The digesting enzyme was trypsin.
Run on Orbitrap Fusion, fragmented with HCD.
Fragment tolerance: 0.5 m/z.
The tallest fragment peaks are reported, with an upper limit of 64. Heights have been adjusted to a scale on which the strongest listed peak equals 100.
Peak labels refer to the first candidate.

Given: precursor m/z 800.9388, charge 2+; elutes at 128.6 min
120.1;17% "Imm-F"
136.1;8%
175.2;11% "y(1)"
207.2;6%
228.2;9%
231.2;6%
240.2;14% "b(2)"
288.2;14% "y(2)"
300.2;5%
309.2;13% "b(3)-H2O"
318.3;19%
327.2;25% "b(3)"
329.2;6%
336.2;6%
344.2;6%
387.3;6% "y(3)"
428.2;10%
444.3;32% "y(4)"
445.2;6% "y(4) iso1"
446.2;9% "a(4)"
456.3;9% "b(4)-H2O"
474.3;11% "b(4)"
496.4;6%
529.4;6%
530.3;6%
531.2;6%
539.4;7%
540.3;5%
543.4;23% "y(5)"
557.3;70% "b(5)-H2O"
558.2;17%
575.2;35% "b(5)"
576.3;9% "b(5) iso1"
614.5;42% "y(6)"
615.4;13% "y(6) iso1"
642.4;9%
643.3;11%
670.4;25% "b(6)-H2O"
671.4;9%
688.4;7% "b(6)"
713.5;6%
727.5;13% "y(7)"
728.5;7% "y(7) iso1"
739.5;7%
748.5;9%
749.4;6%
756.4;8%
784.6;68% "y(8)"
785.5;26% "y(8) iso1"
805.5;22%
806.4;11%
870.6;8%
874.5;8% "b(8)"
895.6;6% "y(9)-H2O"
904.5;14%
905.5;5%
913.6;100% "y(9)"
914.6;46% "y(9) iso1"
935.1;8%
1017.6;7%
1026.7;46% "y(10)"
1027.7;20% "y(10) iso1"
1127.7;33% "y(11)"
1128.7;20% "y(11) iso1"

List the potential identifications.
(-17.03)-QQSFTIEGLAVGVIR (confidence 0.99)

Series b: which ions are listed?
b2, b3, b4, b5, b6 and b8.